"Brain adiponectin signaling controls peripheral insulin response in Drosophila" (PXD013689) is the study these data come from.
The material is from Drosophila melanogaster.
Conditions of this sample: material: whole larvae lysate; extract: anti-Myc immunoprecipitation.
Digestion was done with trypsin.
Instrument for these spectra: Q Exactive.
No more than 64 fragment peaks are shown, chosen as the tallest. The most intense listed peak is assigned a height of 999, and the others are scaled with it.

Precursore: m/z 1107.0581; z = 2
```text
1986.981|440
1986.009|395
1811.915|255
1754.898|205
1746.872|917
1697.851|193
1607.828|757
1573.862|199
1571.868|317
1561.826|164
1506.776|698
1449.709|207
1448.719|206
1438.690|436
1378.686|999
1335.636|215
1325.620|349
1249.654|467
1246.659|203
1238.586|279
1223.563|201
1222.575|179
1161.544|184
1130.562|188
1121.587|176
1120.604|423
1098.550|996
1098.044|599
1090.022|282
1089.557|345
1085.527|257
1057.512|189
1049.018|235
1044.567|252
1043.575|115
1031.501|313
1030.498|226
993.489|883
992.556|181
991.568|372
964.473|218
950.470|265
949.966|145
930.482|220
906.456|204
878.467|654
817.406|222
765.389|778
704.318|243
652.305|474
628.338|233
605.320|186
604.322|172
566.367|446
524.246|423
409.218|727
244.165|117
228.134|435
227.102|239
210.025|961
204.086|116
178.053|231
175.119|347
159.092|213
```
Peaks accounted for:
mz,ion
175.12,y1 +R
409.22,y3 +FS
524.25,y4 +D
652.31,y5 +Q
765.39,y6 +L
878.47,y7 +L
991.57,y8 +L
1120.60,y9 +E
1249.65,y10 +E
1378.69,y11 +E
1506.78,y12 +K
1607.83,y13 +T
1754.90,y14 +F
1811.92,y15 +G
906.46,y15 2+
949.97,y16 2+ +S
1986.01,y17 +S
993.49,y17 2+
1057.51,y18 2+ +Q
228.13,b2 +VQ
964.47,b9
1222.58,b11 +EE
1335.64,b12 +L
1448.72,b13 +L
1561.83,b14 +L
1049.02,y18-NH3 2+
817.41,b8-H2O
1098.04,precursor-H2O 2+
1098.55,precursor-NH3 2+
950.47,y16 2+ 13C
Peptide: VQSSGFTKEEELLLQDFSR
How sure: firm
Modifications: none; Chemical formula: C97H153N25O34; Precursor mass error: +0.2 ppm; Cleavages seen: 17 of 18; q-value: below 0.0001; Protein: Translocon-associated protein subunit gamma (CK01296, Q9VL69); Organism: Drosophila melanogaster; Precursor neutral mass: 2212.102 Da